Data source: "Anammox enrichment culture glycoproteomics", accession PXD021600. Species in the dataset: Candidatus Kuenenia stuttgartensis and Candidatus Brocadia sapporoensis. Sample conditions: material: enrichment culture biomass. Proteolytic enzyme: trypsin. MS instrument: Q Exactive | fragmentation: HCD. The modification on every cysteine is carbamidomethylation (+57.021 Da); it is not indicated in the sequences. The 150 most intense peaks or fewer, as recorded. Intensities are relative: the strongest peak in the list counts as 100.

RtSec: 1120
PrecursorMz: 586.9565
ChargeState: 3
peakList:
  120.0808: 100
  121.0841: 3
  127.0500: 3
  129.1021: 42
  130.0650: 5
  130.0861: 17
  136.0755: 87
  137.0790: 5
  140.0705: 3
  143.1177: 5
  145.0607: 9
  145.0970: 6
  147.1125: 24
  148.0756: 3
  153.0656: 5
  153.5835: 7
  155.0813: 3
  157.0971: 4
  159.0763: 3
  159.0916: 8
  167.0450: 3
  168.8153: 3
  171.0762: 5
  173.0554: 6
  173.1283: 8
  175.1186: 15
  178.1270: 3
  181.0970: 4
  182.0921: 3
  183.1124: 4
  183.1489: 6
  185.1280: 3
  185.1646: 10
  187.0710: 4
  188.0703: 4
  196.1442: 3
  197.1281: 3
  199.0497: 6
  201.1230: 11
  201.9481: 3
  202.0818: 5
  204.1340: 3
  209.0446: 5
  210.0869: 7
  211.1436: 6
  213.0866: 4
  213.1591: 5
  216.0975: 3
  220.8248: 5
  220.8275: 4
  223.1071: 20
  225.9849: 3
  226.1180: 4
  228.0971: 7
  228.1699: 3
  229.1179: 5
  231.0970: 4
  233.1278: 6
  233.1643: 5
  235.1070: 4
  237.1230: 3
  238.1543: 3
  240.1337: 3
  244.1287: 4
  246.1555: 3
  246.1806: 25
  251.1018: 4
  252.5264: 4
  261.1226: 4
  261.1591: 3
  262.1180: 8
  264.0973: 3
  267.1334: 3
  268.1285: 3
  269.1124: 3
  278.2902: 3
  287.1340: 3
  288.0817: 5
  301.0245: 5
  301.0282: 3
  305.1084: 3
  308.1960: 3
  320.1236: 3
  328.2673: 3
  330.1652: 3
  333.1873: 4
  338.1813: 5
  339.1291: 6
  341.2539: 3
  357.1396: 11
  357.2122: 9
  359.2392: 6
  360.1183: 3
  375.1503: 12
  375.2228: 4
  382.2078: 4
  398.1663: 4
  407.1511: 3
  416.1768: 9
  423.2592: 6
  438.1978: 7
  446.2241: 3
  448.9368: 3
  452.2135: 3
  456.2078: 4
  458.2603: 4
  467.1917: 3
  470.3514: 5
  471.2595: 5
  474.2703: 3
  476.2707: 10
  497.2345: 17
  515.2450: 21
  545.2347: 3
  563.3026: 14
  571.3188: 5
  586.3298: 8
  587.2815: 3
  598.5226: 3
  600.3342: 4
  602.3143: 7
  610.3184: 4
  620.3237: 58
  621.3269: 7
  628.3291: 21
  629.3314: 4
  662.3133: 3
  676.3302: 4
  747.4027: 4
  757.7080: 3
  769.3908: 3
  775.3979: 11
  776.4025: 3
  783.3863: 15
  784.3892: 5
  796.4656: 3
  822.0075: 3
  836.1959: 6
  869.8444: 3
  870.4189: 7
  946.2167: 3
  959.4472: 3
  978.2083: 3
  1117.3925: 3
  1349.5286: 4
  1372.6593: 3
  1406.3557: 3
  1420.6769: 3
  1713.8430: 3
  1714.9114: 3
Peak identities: y1+ (147.11), y2+ (246.18), y3+ (375.22), y4+ (476.27), y5+ (563.30), y6+ (620.32), y7+ (783.39), y8+ (870.42), b2+ (173.06), b3+ (288.08), b4+ (416.18), b5+ (515.25), b6+ (628.33), b7+ (775.40), y1-H2O+ (129.10), y1-NH3+ (130.09), y2-H2O+ (228.17), y3-H2O+ (357.21), y4-H2O+ (458.26), y6-H2O+ (602.31), b4-H2O+ (398.17), b5-H2O+ (497.23), b6-H2O+ (610.32), b9-NH3+ (959.45), a2+ (145.06), a6+ (600.33), a7+ (747.40), int VL-CO (185.16), int EV-CO (201.12), int NS (202.08), int TE-H2O (213.09), int VL (213.16), int SY-CO (223.11), int EV (229.12), int TE (231.10), int LF-CO (233.16), int DK (244.13), int SY (251.10), int LF (261.16), int FN (262.12), int TEV (330.17), int KVL (341.25), int GSTE (375.15), int VLFN (474.27), imm F (120.08), imm Y (136.08), imm F M+1 (121.08), imm Y M+1 (137.08), y6+ M+1 (621.33), b6+ M+1 (629.33), b7+ M+1 (776.40), y7+ M+1 (784.39)
Assignment: N(deam)GDKVLFNSYGSTEVK
Probability: 99%
Calculated mass: 1757.8472 Da
Precursor error: +0.3 ppm
Bonds covered: 14 of 15
From protein: Co-chaperonin GroES (cpn10, Q1PZK3)
Protein positions: 61-76
Taxon: Kuenenia stuttgartiensis